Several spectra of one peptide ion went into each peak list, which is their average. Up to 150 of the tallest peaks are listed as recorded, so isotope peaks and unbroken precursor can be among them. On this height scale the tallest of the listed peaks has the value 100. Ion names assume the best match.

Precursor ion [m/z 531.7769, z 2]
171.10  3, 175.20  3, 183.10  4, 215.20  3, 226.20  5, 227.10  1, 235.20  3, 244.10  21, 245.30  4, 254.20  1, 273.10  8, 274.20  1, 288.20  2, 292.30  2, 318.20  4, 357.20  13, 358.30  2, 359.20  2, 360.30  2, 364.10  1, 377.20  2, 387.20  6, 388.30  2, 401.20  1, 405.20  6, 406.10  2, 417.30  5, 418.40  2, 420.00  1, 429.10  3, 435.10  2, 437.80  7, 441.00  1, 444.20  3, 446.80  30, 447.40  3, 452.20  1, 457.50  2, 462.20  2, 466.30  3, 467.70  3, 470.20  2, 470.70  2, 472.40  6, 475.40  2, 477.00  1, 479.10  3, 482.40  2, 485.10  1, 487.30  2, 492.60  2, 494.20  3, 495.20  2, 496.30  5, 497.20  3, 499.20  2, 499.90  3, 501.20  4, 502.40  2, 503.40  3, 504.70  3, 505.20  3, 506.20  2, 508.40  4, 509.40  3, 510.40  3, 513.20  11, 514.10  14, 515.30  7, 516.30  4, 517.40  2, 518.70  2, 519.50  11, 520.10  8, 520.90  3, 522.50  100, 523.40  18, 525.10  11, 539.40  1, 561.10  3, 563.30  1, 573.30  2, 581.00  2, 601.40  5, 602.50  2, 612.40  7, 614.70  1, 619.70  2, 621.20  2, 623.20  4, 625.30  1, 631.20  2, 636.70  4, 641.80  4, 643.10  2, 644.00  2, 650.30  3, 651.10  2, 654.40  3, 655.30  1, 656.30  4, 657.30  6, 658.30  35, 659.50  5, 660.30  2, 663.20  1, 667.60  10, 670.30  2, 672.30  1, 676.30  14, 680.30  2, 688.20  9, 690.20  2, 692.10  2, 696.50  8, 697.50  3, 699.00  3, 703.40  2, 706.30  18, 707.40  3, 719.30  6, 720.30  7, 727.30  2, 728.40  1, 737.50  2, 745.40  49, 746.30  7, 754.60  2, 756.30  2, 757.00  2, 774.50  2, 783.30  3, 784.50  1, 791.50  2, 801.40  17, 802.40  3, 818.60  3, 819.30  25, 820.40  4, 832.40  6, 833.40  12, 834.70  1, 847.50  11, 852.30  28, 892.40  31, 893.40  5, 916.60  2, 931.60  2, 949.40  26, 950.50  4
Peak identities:
y2+	244.10
y3+	357.20
y6+	658.30
y7+	745.40
y8+	892.40
y8++	446.80
y9+	949.40
b2+	171.10
b3+	318.20
b4+	405.20
b5+	462.20
b7+	706.30
b8+	819.30
y7-H2O+	727.30
b4-H2O+	387.20
b5-H2O+	444.20
b7-H2O+	688.20
b8-H2O+	801.40
precursor-H2O++	522.50
y3+ 13C	358.30
b4-H2O+ 13C	388.30
b4+ 13C	406.10
b7+ 13C	707.40
y7-H2O+ 13C	728.40
y7+ 13C	746.30
b8-H2O+ 13C	802.40
b8+ 13C	820.40
y8+ 13C	893.40
y9+ 13C	950.50
Sequence: IGFSGEDIPK, probability 99%
Modifications: none | Share of listed intensity explained: 49% | Backbone bonds with an ion: 7 of 9 | Organism: Schizosaccharomyces pombe

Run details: Source organism: Schizosaccharomyces pombe. Fragment ions were generated by CID. MS2 resolution: low (0.5 m/z tolerance).